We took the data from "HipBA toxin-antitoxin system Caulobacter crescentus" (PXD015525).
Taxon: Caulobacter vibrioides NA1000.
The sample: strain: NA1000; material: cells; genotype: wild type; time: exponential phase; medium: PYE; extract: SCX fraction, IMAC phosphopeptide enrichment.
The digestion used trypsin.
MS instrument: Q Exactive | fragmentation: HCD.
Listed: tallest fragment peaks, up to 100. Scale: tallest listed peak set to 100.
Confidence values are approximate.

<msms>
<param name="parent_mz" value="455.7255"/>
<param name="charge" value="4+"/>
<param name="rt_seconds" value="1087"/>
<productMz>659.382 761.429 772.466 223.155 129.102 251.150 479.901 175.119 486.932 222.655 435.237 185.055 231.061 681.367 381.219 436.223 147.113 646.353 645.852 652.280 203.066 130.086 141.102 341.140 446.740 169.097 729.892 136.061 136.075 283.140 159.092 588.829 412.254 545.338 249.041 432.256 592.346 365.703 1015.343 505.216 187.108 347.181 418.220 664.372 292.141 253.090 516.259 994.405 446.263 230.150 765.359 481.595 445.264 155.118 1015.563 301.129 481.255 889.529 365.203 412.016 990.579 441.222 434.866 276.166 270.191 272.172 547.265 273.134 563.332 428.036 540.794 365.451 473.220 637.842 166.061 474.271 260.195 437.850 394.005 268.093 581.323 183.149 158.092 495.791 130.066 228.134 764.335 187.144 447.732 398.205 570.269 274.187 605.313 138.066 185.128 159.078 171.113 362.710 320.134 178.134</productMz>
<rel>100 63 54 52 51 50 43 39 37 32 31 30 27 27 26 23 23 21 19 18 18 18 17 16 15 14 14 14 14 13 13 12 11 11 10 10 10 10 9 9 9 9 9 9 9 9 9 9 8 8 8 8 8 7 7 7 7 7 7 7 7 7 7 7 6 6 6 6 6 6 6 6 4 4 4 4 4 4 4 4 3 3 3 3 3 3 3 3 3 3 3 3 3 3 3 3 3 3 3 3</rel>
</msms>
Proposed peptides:
  DDMPANWTKPTKPYR, probability 99%
Explained intensity: 32%
Taxon: Caulobacter vibrioides
Precursor neutral mass: 1818.873 Da
Peptide ends: one end was not made by the enzyme
Annotation: 136.075 imm(Y), 158.092 y1-NH3, 159.092 imm(W), 175.119 y1, 203.066 a2, 231.061 b2, 283.140 int. PAN, 365.451 y12^4, 365.703 y12^4 isotope, 381.219 y6^2, 435.237 y3, 445.264 y7^2, 486.932 y12^3, 495.791 y8^2, 563.332 y4, 570.269 int. PANWT, 588.829 y9^2, 645.852 y10^2, 646.353 y10^2 isotope, 664.372 y5, 681.367 y11^2, 729.892 y12^2, 761.429 y6, 889.529 y7, 990.579 y8